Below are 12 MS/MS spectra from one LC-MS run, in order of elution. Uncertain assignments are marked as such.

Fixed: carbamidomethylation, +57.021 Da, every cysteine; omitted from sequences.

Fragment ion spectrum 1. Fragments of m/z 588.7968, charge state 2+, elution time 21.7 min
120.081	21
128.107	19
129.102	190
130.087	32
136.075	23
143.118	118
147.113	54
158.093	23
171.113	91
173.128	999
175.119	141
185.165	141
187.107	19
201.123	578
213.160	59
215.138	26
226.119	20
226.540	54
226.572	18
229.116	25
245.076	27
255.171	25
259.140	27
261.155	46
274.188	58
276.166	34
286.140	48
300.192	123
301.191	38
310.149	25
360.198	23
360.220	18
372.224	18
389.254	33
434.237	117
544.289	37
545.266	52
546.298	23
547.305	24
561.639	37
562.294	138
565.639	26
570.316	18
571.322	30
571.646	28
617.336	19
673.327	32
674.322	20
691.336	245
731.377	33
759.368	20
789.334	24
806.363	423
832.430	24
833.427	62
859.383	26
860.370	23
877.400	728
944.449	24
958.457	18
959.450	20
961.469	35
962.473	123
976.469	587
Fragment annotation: 143.118 (int. VA-CO) | 158.093 (y1-NH3+) | 171.113 (int. VA) | 173.128 (a2+) | 175.119 (y1+) | 185.165 (int. IV-CO) | 201.123 (b2+) | 213.160 (int. IV) | 245.076 (int. DE) | 259.140 (y2-NH3+) | 276.166 (y2+) | 286.140 (int. VAD) | 300.192 (b3+) | 434.237 (y4+) | 544.289 (y5-H2O+) | 545.266 (y5-NH3+) | 562.294 (y5+) | 673.327 (y6-H2O+) | 691.336 (y6+) | 789.334 (y7-NH3+) | 806.363 (y7+) | 859.383 (y8-H2O+) | 860.370 (y8-NH3+) | 877.400 (y8+) | 958.457 (y9-H2O+) | 959.450 (y9-NH3+) | 976.469 (y9+)
ID: SIVADEQGTTR [99%]
Modifications: none; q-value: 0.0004; Source protein: GTPase Der (der, H9UEJ0); Residues: 60-70; Order not fixed by the main ion series: S1-I2, G8-T9

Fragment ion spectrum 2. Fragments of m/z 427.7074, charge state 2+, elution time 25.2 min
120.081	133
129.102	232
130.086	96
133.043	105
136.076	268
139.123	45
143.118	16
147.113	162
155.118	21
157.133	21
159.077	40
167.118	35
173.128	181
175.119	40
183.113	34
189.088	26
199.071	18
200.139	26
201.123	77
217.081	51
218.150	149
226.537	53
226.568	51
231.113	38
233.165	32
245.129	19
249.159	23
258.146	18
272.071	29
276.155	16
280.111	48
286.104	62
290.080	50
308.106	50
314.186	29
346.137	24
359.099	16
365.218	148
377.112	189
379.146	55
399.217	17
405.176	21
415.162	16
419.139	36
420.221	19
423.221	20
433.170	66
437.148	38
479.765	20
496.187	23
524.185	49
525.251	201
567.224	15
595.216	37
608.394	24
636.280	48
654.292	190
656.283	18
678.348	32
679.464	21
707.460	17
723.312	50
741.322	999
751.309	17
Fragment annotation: 120.081 (imm. F) | 129.102 (y1-H2O+) | 130.086 (y1-NH3+) | 133.043 (imm. C(cam)) | 147.113 (y1+) | 173.128 (a2+) | 183.113 (b2-H2O+) | 189.088 (int. SE-CO) | 199.071 (int. SE-H2O) | 200.139 (y2-H2O+) | 201.123 (b2+) | 217.081 (int. SE) | 218.150 (y2+) | 272.071 (int. EC-H2O) | 280.111 (int. CF-CO) | 290.080 (int. EC) | 308.106 (int. CF) | 365.218 (y3+) | 377.112 (int. SEC) | 379.146 (int. CFA) | 419.139 (int. ECF-H2O) | 437.148 (int. ECF) | 524.185 (int. SECF) | 525.251 (y4+) | 636.280 (y5-H2O+) | 654.292 (y5+) | 723.312 (y6-H2O+) | 741.322 (y6+)
ID: ISECFAK [99%]
Modifications: only the fixed ones; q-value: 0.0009; Source protein: Diguanylate cyclase (GGDEF) domain-containing protein (Ferpe_1152, H9UCK9); Residues: 726-732; Order not fixed by the main ion series: none

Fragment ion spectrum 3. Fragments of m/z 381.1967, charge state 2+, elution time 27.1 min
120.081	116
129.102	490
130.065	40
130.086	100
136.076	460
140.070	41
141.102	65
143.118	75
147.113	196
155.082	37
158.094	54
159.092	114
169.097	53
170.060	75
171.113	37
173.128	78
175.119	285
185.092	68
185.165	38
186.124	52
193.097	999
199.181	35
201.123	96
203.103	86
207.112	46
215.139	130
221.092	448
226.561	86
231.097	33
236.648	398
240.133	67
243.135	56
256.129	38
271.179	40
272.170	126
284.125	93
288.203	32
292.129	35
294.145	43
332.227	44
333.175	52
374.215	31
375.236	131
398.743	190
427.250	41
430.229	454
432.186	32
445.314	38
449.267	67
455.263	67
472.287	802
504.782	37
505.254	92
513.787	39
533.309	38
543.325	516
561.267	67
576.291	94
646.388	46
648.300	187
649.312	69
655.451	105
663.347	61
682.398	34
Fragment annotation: 129.102 (y1-H2O+) | 130.086 (y1-NH3+) | 147.113 (y1+) | 173.128 (a2+) | 201.123 (b2+) | 333.175 (y3+) | 430.229 (y4+) | 561.267 (y5+) | 648.300 (y6+)
ID: ISMPGEK [90%]
Modifications: none; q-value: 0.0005; Source protein: 1-phosphofructokinase (Ferpe_1774, H9UE84); Residues: 102-108; Order not fixed by the main ion series: G5-E6

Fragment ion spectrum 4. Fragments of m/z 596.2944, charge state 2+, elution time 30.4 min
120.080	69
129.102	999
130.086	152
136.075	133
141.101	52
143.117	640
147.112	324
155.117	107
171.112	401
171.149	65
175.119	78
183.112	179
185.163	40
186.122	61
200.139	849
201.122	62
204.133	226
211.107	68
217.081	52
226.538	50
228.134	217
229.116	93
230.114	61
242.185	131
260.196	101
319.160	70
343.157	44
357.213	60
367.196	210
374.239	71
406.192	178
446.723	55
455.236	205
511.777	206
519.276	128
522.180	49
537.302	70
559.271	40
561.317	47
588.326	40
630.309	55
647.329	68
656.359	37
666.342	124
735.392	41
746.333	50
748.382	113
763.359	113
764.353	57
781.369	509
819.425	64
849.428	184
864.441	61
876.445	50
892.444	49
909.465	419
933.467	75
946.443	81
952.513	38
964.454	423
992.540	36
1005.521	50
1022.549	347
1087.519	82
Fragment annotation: 129.102 (y1-H2O+) | 130.086 (y1-NH3+) | 147.112 (y1+) | 186.122 (y2-H2O+) | 200.139 (a2+) | 204.133 (y2+) | 211.107 (b2-NH3+) | 228.134 (b2+) | 319.160 (y3+) | 343.157 (b3+) | 406.192 (y4+) | 519.276 (y5+) | 630.309 (y6-NH3+) | 647.329 (y6+) | 748.382 (y7+) | 849.428 (y8+) | 946.443 (y9-H2O+) | 964.454 (y9+)
ID: NLDTTQLSDGK [99%]
Modifications: none; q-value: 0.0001; Source protein: Uncharacterized protein (Ferpe_1912, H9UEL8); Residues: 256-266; Order not fixed by the main ion series: N1-L2

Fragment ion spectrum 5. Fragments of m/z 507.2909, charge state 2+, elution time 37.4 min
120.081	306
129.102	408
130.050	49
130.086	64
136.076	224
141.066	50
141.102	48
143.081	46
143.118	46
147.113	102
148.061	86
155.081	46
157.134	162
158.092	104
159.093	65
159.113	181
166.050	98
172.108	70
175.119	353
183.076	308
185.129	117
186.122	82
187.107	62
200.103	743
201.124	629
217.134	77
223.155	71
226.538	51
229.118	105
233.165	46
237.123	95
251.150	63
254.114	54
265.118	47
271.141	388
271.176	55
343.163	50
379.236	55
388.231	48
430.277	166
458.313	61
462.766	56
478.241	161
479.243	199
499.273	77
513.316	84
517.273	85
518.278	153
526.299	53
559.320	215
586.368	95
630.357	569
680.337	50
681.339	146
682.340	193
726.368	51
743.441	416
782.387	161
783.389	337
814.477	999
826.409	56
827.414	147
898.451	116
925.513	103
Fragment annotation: 143.081 (int. AA) | 157.134 (int. AL-CO) | 158.092 (y1-NH3+) | 172.108 (a2+) | 175.119 (y1+) | 183.076 (b2-NH3+) | 185.129 (int. AL) | 200.103 (b2+) | 254.114 (b3-NH3+) | 271.141 (b3+) | 271.176 (y2-NH3+) | 343.163 (int. AEAA) | 430.277 (y4+) | 462.766 (y9-H2O++) | 559.320 (y5+) | 630.357 (y6+) | 743.441 (y7+) | 814.477 (y8+) | 925.513 (y9-NH3+)
ID: AQALAEAALR [99%]
Modifications: none; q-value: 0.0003; Source protein: 4-hydroxy-3-methylbut-2-en-1-yl diphosphate synthase (flavodoxin) (ispG, H9UCY4); Residues: 154-163; Order not fixed by the main ion series: A1-Q2, A7-L9

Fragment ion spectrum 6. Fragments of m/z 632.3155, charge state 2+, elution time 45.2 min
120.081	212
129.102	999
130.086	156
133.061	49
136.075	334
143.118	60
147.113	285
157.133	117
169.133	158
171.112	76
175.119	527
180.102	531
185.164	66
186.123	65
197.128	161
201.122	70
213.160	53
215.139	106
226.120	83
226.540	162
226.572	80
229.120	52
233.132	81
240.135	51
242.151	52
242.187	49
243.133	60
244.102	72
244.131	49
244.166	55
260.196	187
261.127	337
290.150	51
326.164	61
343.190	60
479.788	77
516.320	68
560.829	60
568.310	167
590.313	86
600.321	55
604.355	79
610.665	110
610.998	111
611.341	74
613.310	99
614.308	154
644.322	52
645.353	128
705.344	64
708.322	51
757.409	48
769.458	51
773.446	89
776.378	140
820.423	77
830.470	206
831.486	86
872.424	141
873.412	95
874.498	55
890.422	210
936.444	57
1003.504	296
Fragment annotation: 129.102 (y1-H2O+) | 130.086 (y1-NH3+) | 147.113 (y1+) | 197.128 (b2-CH4SO+) | 233.132 (a2+) | 242.187 (y2-H2O+) | 260.196 (y2+) | 261.127 (b2+) | 590.313 (y5+) | 600.321 (p-CH4SO++) | 705.344 (y6+) | 776.378 (y7+) | 890.422 (y8+) | 1003.504 (y9+)
ID: LM[Oxidation]LNADTNDLK [99%]
Modifications: oxidation on M2; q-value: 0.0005; Source protein: ABC-type multidrug transport system, ATPase and permease component (Ferpe_1073, H9UCD6); Residues: 97-107; Order not fixed by the main ion series: L1-M2, T7-D9

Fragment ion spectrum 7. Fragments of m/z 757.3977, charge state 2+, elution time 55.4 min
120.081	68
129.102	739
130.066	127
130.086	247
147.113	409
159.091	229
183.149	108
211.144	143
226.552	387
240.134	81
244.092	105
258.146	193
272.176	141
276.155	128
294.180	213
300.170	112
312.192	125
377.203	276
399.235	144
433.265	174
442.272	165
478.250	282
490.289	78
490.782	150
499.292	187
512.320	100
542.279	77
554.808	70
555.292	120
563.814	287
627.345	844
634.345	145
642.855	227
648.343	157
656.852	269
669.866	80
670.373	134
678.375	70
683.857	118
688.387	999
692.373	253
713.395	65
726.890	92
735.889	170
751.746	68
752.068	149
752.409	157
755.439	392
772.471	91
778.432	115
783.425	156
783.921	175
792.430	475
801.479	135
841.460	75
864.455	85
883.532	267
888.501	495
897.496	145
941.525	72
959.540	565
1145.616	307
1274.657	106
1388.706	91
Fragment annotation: 120.081 (imm. F) | 129.102 (y1-H2O+) | 130.086 (y1-NH3+) | 147.113 (y1+) | 159.091 (imm. W) | 272.176 (a2+) | 294.180 (y2+) | 300.170 (b2+) | 399.235 (b3+) | 864.455 (y8+)
ID: WLVNHTGANLNFK [90%]
Modifications: none; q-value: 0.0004; Source protein: Iron-only hydrogenase maturation protein HydF (Ferpe_0282, H9UA80); Residues: 318-330; Order not fixed by the main ion series: W1-L2, N4-H5, T6-N11

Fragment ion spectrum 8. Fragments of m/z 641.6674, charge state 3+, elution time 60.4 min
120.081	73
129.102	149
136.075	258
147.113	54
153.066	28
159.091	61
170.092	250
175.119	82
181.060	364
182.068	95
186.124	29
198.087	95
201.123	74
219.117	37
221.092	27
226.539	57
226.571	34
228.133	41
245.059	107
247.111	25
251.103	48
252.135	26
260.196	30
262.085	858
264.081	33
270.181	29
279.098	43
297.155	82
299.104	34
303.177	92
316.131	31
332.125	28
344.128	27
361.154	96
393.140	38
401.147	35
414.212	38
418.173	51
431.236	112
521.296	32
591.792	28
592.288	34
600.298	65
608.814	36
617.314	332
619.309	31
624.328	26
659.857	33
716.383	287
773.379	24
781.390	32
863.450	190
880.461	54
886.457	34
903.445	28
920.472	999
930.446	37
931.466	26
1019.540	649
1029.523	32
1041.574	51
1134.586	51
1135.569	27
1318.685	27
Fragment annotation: 129.102 (y1-H2O+) | 136.075 (imm. Y) | 147.113 (y1+) | 251.103 (a2+) | 260.196 (y2+) | 279.098 (b2+) | 393.140 (b3+) | 624.328 (y11++) | 659.857 (y12++) | 716.383 (y13++) | 880.461 (y16++) | 1029.523 (y9-H2O+) | 1134.586 (y10+) | 1318.685 (y12+)
ID: YDNVIAISDKCEVGVIK [90%]
Modifications: only the fixed ones; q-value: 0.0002; Source protein: Thiamine diphosphokinase (Ferpe_1303, H9UCY7); Residues: 114-130; Order not fixed by the main ion series: S8-V15
Probable co-eluting peptide: NM[Oxidation]VGFVWQGAR (2+), giving 175.119 (y1+) | 262.085 (b2+) | 303.177 (y3+) | 361.154 (b3+) | 418.173 (b4+) | 431.236 (y4+) | 617.314 (y5+) | 863.450 (y7+) | 920.472 (y8+) | 1019.540 (y9+)

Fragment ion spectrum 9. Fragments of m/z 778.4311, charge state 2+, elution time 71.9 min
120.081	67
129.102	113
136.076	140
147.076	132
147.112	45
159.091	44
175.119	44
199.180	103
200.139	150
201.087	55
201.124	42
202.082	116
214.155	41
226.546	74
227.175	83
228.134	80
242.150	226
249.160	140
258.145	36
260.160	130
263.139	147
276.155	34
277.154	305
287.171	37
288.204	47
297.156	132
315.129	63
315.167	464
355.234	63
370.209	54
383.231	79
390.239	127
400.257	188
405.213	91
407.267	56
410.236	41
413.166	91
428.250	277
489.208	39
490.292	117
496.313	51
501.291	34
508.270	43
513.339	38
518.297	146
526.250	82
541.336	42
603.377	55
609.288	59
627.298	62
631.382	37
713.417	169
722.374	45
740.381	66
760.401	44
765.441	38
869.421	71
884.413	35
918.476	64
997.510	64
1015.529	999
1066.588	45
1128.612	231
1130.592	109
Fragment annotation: 129.102 (y1-H2O+) | 147.112 (y1+) | 201.124 (b2+) | 258.145 (y2-H2O+) | 276.155 (y2+) | 287.171 (a3+) | 297.156 (b3-H2O+) | 315.167 (b3+) | 400.257 (a4+) | 410.236 (b4-H2O+) | 413.166 (int. PGEE) | 428.250 (b4+) | 490.292 (y4+) | 508.270 (y9++) | 513.339 (a5+) | 526.250 (int. PGEEI) | 541.336 (b5+) | 603.377 (y5+) | 627.298 (int. PGEEIT) | 918.476 (y8+) | 997.510 (y9-H2O+) | 1015.529 (y9+) | 1066.588 (b10+) | 1128.612 (y10+)
ID: ISNILPGEEITLEK [99%]
Modifications: none; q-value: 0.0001; Source protein: Polymerase with PALM domain, HD hydrolase domain and Zn ribbon (Ferpe_1517, H9UDJ2); Residues: 18-31; Order not fixed by the main ion series: I1-S2, G7-E9, T11-L12

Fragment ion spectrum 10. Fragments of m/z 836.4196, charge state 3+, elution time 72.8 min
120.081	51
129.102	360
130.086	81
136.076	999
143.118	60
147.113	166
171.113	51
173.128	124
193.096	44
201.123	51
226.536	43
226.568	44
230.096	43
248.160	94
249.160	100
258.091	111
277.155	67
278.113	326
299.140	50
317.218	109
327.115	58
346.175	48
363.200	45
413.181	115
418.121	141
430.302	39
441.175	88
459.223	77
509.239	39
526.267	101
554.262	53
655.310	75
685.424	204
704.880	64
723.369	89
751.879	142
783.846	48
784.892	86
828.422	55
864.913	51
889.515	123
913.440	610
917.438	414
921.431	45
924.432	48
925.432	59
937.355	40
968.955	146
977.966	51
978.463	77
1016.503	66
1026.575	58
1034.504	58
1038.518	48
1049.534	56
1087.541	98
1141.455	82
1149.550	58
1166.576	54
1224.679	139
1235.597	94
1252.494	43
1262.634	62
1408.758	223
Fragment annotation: 129.102 (y1-H2O+) | 130.086 (y1-NH3+) | 136.076 (imm. Y) | 147.113 (y1+) | 173.128 (a2+) | 201.123 (b2+) | 317.218 (y3+) | 346.175 (y6++) | 459.223 (y8++) | 917.438 (y8+) | 1016.503 (y9+) | 1087.541 (y10+)
ID: SIKWDYGKDVDIAVPENMEGIK [90%]
Modifications: none; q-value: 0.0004; Source protein: ATP-binding protein (Ferpe_1580, H9UDQ1); Residues: 91-112; Order not fixed by the main ion series: S1-I2, K3-I12, P15-E16, N17-E19, G20-I21

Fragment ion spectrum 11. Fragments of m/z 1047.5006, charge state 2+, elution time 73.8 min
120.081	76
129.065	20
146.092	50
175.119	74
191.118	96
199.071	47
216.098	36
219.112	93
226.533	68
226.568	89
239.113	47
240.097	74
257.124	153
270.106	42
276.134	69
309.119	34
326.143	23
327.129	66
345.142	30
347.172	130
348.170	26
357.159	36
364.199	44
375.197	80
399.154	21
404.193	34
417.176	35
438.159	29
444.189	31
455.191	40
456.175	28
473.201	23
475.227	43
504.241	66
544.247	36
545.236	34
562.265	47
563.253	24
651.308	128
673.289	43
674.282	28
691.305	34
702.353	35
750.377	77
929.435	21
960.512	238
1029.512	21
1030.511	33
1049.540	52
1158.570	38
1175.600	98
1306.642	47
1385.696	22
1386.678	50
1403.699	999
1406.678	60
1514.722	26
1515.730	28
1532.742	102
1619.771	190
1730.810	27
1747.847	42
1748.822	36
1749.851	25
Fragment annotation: 120.081 (imm. F) | 175.119 (y1+) | 191.118 (a2+) | 216.098 (int. QS) | 219.112 (b2+) | 257.124 (int. QQ) | 276.134 (int. FQ) | 327.129 (int. QSE-H2O) | 345.142 (int. QSE) | 347.172 (b3+) | 357.159 (int. PMQ) | 375.197 (y3+) | 404.193 (int. FQQ) | 444.189 (int. PMQS) | 473.201 (int. QQSE) | 475.227 (b4+) | 504.241 (y4+) | 544.247 (b5-H2O+) | 545.236 (b5-NH3+) | 562.265 (b5+) | 651.308 (y5+) | 673.289 (b6-H2O+) | 674.282 (b6-NH3+) | 691.305 (b6+) | 702.353 (y12++) | 750.377 (y6+) | 929.435 (y16-H2O++) | 960.512 (y8+) | 1030.511 (y9-NH3+) | 1158.570 (y10-NH3+) | 1175.600 (y10+) | 1306.642 (y11+) | 1385.696 (y12-H2O+) | 1386.678 (y12-NH3+) | 1403.699 (y12+) | 1514.722 (y13-H2O+) | 1515.730 (y13-H2O+ M+1) | 1532.742 (y13+) | 1619.771 (y14+) | 1730.810 (y15-NH3+) | 1747.847 (y15+)
ID: AFQQSEPMQSPIVFEAER [99%]
Modifications: none; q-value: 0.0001; Source protein: Uncharacterized protein (Ferpe_1313, H9UCZ7); Residues: 298-315; Order not fixed by the main ion series: A1-F2, Q9-S10, P11-I12, A16-E17

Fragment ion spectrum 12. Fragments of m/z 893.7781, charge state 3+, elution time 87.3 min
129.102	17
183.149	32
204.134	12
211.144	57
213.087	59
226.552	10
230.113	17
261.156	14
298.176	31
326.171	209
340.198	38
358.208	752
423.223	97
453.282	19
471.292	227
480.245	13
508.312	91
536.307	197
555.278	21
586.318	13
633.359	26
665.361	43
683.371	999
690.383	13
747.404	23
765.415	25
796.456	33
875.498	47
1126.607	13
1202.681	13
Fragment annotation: 129.102 (a2+) | 536.307 (y4+) | 555.278 (y10++) | 1126.607 (b10+)
ID: VGDTRIELLEPMSENSEVSGFLEK [60%]; else other [40%]

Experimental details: Material from Fervidobacterium pennivorans DSM 9078 was analysed. Conditions of this sample: strain: DSM 9078; genome: CP003260. Proteolysis was carried out with trypsin. Mass spectrometer used: Orbitrap Exploris 480.